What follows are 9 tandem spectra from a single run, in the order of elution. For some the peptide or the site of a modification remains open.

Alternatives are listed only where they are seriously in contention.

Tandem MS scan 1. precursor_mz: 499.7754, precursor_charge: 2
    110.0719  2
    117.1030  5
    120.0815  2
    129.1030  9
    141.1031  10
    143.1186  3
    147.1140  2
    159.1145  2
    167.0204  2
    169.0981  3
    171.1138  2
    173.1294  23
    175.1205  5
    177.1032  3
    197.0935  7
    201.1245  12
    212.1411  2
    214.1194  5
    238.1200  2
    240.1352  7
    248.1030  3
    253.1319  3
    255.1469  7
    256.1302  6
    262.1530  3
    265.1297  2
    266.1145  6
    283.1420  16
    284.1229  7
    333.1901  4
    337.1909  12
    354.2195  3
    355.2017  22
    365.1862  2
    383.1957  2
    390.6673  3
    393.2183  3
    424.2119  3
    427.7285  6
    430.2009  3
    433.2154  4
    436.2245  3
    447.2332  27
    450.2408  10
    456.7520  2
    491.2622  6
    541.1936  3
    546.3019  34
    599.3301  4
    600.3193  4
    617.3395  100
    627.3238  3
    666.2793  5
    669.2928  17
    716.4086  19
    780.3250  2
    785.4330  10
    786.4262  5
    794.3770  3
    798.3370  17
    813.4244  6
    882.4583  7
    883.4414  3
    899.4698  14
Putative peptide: VNS[-18.0106]VAVNASR (prob. 90%)
Chemical formula: C41H71N15O14 | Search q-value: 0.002 | Order not fixed by the main ion series: none
Peak identities:
ion	m/z
y1 +R	175.1205
y2 +S	262.1530
y3 +A	333.1901
y4 +N	447.2332
y5 +V	546.3019
y6 +A	617.3395
y7 +V	716.4086
y8 +S[-18.0106]	785.4330
y8^2	393.2183
y9 +N	899.4698
y9^2	450.2408
b2 +VN	214.1194
b3 +S[-18.0106]	283.1420
y6-H2O	599.3301
y6-NH3	600.3193
b2-NH3	197.0935
b3-H2O	265.1297
b3-NH3	266.1145
b4-NH3	365.1862
b5-NH3	436.2245
a3	255.1469
precursor-NH3^2	491.2622
int(S[-18.0106]V-CO)	141.1031
int(VA-CO)	143.1186
int(S[-18.0106]V)	169.0981
int(VA)	171.1138
int(S[-18.0106]VA)	240.1352

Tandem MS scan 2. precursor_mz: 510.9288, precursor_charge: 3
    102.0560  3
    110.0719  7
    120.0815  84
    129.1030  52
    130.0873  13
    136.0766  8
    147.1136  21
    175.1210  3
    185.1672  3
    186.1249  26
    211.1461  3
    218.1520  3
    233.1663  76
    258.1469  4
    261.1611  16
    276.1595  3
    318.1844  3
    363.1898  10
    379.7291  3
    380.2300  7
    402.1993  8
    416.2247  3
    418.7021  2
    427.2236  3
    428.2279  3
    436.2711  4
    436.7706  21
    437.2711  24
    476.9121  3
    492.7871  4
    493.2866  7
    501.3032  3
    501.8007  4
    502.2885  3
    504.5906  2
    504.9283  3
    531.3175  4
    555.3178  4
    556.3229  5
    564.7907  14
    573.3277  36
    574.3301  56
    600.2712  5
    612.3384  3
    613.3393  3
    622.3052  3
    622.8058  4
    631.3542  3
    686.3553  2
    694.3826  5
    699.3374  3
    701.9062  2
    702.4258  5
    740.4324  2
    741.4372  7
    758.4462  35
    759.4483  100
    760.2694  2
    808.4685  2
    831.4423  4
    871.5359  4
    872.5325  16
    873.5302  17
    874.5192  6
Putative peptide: TGKDPAEHYAELAK via the M+1 peak (prob. 90%)
Chemical formula: C67H104N18O23 | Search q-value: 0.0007 | Order not fixed by the main ion series: P5-E7, A10-E11
Peak identities:
ion	m/z
y1 +K	147.1136
y2 +A	218.1520
y5 +AEL	531.3175
y6 +Y	694.3826
y7 +H	831.4423
y7^2	416.2247
y10^2 +PAE	564.7907
y11^2 +D	622.3052
y12^2 +K	686.3553
y13^3 +G	476.9121
b4	402.1993
b7 +PAE	699.3374
b8^2 +H	418.7021
b11^2 +YAE	600.2712
y1-H2O	129.1030
y1-NH3	130.0873
precursor-H2O^3	504.5906
imm(E)	102.0560
imm(H)	110.0719
imm(Y)	136.0766
precursor-H2O^3 13C	504.9283
y11^2 13C	622.8058

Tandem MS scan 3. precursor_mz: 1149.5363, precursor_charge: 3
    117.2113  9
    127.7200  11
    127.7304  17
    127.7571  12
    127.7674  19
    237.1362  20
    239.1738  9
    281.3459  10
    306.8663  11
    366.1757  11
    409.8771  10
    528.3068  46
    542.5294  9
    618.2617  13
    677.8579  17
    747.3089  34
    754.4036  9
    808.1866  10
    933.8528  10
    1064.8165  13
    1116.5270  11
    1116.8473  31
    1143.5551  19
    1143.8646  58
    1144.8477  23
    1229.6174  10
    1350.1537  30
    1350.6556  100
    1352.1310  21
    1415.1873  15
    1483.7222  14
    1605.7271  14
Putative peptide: VHEDHEPTNNTNN[+0.9840]GQQFEPSDQRSPAEVIR (prob. 30%); VHEDHEPTN[+0.9840]NTNNGQQFEPSDQRSPAEVIR (prob. 5%); VHEDHEPTNN[+0.9840]TNNGQQFEPSDQRSPAEVIR (prob. 5%); VHEDHEPTNNTN[+0.9840]NGQQFEPSDQRSPAEVIR (prob. 5%); something else (prob. 55%)
Peak identities for the leading candidate:
ion	m/z
y9^2	528.3068
y12^2 +PSD	677.8579
y13 +E	1483.7222
y24^2	1350.6556
y28^2	1605.7271
b2 +VH	237.1362
b3 +E	366.1757
b5 +DH	618.2617
b6 +E	747.3089
y7-NH3	754.4036
precursor-NH3^3	1143.8646

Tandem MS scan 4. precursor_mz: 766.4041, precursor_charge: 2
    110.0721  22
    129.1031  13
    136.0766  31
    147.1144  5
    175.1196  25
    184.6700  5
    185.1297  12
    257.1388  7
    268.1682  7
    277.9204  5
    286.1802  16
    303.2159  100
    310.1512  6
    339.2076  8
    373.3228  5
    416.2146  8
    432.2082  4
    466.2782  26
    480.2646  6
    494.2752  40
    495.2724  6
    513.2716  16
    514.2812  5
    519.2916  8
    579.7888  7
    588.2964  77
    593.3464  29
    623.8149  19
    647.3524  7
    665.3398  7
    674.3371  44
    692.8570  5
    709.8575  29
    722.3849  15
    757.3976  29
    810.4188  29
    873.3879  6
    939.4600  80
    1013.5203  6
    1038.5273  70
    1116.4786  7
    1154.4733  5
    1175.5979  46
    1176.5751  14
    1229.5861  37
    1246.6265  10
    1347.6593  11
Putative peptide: IATAHVEYQTDKR (prob. 99%)
Chemical formula: C66H106N20O22 | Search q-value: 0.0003 | Cleavage: one end was not made by the enzyme | Order not fixed by the main ion series: T10-D11
Peak identities:
ion	m/z
y1 +R	175.1196
y2 +K	303.2159
y4 +TD	519.2916
y5 +Q	647.3524
y6 +Y	810.4188
y7 +E	939.4600
y8 +V	1038.5273
y9 +H	1175.5979
y9^2	588.2964
y10 +A	1246.6265
y10^2	623.8149
y11 +T	1347.6593
y11^2	674.3371
y12^2 +A	709.8575
b2 +IA	185.1297
b3 +T	286.1802
b5 +AH	494.2752
b6 +V	593.3464
b7 +E	722.3849
b9 +YQ	1013.5203
b11 +TD	1229.5861
y9-NH3^2	579.7888
y11-H2O^2	665.3398
b3-H2O	268.1682
b4-H2O	339.2076
a5	466.2782
precursor-H2O^2	757.3976
int(TAH)	310.1512
imm(H)	110.0721
imm(Y)	136.0766

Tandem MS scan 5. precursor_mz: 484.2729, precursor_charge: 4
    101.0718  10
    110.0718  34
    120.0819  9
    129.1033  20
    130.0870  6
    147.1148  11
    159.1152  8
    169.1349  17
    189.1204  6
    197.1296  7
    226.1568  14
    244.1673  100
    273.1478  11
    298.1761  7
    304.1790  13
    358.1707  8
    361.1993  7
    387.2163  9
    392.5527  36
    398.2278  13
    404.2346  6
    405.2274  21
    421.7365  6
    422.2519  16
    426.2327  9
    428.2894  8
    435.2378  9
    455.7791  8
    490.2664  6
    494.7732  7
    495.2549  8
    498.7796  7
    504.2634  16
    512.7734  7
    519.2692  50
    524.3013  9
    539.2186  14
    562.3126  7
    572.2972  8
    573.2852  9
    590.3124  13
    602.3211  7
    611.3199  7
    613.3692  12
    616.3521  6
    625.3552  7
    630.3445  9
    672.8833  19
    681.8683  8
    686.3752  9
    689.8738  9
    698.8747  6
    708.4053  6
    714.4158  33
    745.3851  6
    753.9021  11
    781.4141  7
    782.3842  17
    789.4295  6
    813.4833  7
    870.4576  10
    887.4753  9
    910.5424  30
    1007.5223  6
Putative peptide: RFTNALT[-18.0106]THPVTGQALPK (prob. 45%); RFTNALTT[-18.0106]HPVTGQALPK (prob. 45%)
The peaks do not settle the modification site.
Peak identities for the leading candidate:
ion	m/z
y1 +K	147.1148
y2 +P	244.1673
y4 +AL	428.2894
y6 +GQ	613.3692
y7 +T	714.4158
y8 +V	813.4833
y9 +P	910.5424
y9^2	455.7791
y10^2 +H	524.3013
y12^2 +T[-18.0106]T	616.3521
y13^2 +L	672.8833
y14^2 +A	708.4053
b2 +RF	304.1790
b3 +T	405.2274
b4 +N	519.2692
b5 +A	590.3124
b8 +LT[-18.0106]T	887.4753
b9^2 +H	512.7734
b13^2	689.8738
b14^2 +Q	753.9021
b15^2 +A	789.4295
y1-H2O	129.1033
y1-NH3	130.0870
y2-H2O	226.1568
b3-H2O	387.2163
b5-H2O	572.2972
b5-NH3	573.2852
b6-NH3	686.3752
b8-NH3	870.4576
b8-H2O^2	435.2378
b9-NH3	1007.5223
b9-NH3^2	504.2634
b11-NH3^2	602.3211
b14-NH3^2	745.3851
a5	562.3126
int(LT[-18.0106]-CO)	169.1349
int(LT[-18.0106])	197.1296
int(LT[-18.0106]T)	298.1761
imm(Q)	101.0718
imm(H)	110.0718
imm(F)	120.0819

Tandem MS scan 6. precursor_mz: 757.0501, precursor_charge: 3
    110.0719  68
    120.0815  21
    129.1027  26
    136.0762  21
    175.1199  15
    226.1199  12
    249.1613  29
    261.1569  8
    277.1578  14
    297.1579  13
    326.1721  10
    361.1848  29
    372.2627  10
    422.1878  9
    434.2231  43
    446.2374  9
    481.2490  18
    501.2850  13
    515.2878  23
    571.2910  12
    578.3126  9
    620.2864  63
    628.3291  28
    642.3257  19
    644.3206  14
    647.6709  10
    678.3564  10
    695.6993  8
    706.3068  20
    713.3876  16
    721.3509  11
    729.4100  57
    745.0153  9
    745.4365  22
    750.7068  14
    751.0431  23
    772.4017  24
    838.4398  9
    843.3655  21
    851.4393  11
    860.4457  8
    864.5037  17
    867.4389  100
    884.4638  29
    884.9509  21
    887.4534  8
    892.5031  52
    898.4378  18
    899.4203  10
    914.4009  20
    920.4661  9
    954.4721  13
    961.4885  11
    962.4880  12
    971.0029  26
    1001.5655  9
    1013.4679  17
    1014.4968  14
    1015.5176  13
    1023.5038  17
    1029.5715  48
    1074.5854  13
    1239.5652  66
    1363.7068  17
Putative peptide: RIYALQFHPEVAHTEDGER via the M+1 peak (prob. 99%)
Chemical formula: C100H150N30O31 | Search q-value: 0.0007 | Order not fixed by the main ion series: R1-Q6, P9-E10, T14-D16, G17-E18
Peak identities:
ion	m/z
y1 +R	175.1199
y3 +GE	361.1848
y6 +TED	706.3068
y7 +H	843.3655
y7^2	422.1878
y8 +A	914.4009
y9 +V	1013.4679
y11 +PE	1239.5652
y11^2	620.2864
b6	745.4365
b7 +F	892.5031
b8 +H	1029.5715
b8^2	515.2878
b10^2 +PE	628.3291
b12^2 +VA	713.3876
b16^2	954.4721
precursor-H2O^3	750.7068
precursor-NH3^3	751.0431
int(IY-CO)	249.1613
int(IY)	277.1578
int(PEV)	326.1721
imm(H)	110.0719
imm(F)	120.0815
imm(Y)	136.0762

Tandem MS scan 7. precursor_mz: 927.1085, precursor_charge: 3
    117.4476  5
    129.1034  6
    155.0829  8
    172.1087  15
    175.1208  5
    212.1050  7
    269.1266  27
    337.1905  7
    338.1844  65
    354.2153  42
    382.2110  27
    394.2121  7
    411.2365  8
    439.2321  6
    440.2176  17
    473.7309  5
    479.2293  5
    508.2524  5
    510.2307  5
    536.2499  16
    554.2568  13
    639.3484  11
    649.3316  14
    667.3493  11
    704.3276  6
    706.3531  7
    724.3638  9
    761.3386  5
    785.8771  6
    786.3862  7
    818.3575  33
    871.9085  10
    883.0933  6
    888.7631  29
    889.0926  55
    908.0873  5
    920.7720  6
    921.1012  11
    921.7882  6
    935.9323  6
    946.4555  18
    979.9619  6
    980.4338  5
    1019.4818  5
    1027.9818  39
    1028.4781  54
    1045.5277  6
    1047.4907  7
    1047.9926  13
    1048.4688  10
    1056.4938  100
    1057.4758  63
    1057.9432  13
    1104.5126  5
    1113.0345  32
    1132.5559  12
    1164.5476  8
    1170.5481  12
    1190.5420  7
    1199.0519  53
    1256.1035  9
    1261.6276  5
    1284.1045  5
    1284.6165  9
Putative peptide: GGPGLGDIGPSQGDYFQSVKGGGHGDYR via the M+1 peak (prob. 99%)
Chemical formula: C120H176N36O41 | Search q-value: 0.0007 | Order not fixed by the main ion series: P10-S11, G13-D14, Y15-Q17, G22-H24, G25-D26
Peak identities:
ion	m/z
y1 +R	175.1208
y2 +Y	338.1844
y4 +GD	510.2307
y7 +GGH	761.3386
y8 +G	818.3575
y9 +K	946.4555
y9^2	473.7309
y10 +V	1045.5277
y11 +S	1132.5559
y14^2 +YFQ	785.8771
y16^2 +GD	871.9085
y17^2 +Q	935.9323
y19^2 +PS	1027.9818
y20^2 +G	1056.4938
y21^2 +I	1113.0345
y22^2 +D	1170.5481
y23^2 +G	1199.0519
y25^2 +GL	1284.1045
y26^3 +P	888.7631
b3 +GGP	212.1050
b4 +G	269.1266
b5 +L	382.2110
b6 +G	439.2321
b7 +D	554.2568
b8 +I	667.3493
b9 +G	724.3638
y20-H2O^2	1047.4907
y21-NH3^2	1104.5126
b7-H2O	536.2499
b8-H2O	649.3316
b9-H2O	706.3531
b12-NH3	1019.4818
b14-H2O	1190.5420
a5	354.2153
a6	411.2365
a8	639.3484
precursor-H2O^3	920.7720
precursor-NH3^3	921.1012
int(GP)	155.0829
int(PGLGD)	440.2176
y26^3 13C	889.0926
y19^2 13C	1028.4781
y20-H2O^2 13C	1047.9926
y25^2 13C	1284.6165

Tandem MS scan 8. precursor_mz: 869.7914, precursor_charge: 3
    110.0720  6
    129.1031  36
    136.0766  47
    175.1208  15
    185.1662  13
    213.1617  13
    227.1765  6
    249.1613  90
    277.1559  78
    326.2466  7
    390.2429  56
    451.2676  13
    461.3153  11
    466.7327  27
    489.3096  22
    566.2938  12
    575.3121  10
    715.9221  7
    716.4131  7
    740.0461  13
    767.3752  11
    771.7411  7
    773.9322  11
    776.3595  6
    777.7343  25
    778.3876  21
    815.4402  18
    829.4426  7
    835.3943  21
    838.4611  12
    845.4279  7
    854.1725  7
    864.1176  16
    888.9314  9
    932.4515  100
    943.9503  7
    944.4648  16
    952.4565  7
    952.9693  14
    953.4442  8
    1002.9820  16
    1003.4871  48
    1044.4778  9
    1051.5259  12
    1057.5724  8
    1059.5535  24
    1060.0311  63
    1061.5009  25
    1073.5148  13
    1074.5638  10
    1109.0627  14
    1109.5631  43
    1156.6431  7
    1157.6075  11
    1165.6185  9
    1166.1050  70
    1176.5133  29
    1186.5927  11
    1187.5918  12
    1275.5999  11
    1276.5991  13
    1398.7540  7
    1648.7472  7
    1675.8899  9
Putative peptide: YILVLTQ[+0.9840]KDEKVDEPGPDDLYR (prob. 80%); YILVLTQKDEKVDEPGPDDLYR via the M+1 peak (prob. 10%)
The extra dalton could be deamidation or an isotope peak.
Peak identities for the leading candidate:
ion	m/z
y1 +R	175.1208
y3 +LY	451.2676
y4 +D	566.2938
y6 +PD	778.3876
y7 +G	835.3943
y8 +P	932.4515
y8^2	466.7327
y9 +E	1061.5009
y10 +D	1176.5133
y11 +V	1275.5999
y16^2	952.9693
y17^2 +T	1003.4871
y18^2 +L	1060.0311
y19^2 +V	1109.5631
y19^3	740.0461
y20^2 +L	1166.1050
y20^3	777.7343
b2 +YI	277.1559
b3 +L	390.2429
b4 +V	489.3096
b12^2	716.4131
b13^2 +D	773.9322
b14 +E	1675.8899
b14^2	838.4611
y9-NH3	1044.4778
y16-H2O^2	943.9503
y18-NH3^2	1051.5259
y20-NH3^2	1157.6075
b7-NH3	815.4402
b14-H2O^2	829.4426
a2	249.1613
a4	461.3153
precursor-NH3^3	864.1176
int(LV-CO)	185.1662
int(LV)	213.1617
int(IL)	227.1765
int(ILV)	326.2466
imm(Y)	136.0766
y11 13C	1276.5991

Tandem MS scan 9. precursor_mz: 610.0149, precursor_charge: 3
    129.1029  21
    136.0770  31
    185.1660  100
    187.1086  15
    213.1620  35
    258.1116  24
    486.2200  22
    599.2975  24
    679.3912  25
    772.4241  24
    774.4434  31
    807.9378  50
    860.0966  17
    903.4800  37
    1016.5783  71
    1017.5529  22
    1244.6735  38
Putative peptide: VLAGEIDILEAEADKIK via the M+1 peak (prob. 90%)
Chemical formula: C81H139N19O28 | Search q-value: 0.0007 | Order not fixed by the main ion series: V1-L2, G4-E5, D7-I8, A11-K17
Peak identities:
ion	m/z
y7	774.4434
y8 +E	903.4800
y9 +L	1016.5783
y11 +DI	1244.6735
y12^2 +I	679.3912
y14^2 +GE	772.4241
y15^2 +A	807.9378
b2 +VL	213.1620
y1-H2O	129.1029
a2	185.1660
int(AGE)	258.1116

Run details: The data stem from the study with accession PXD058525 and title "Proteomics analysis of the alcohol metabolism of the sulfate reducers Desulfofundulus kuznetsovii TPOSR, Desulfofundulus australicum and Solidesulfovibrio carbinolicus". Sample conditions: material: cells; genotype: wild type; treatment: electron donor: ethanol; dose: 20 mM; medium: sulfate basal medium with cobalt and vitamin B12; time: mid-exponential phase. Protease for the digest: trypsin. Instrument used: Orbitrap Exploris 480. Fragmentation used: HCD.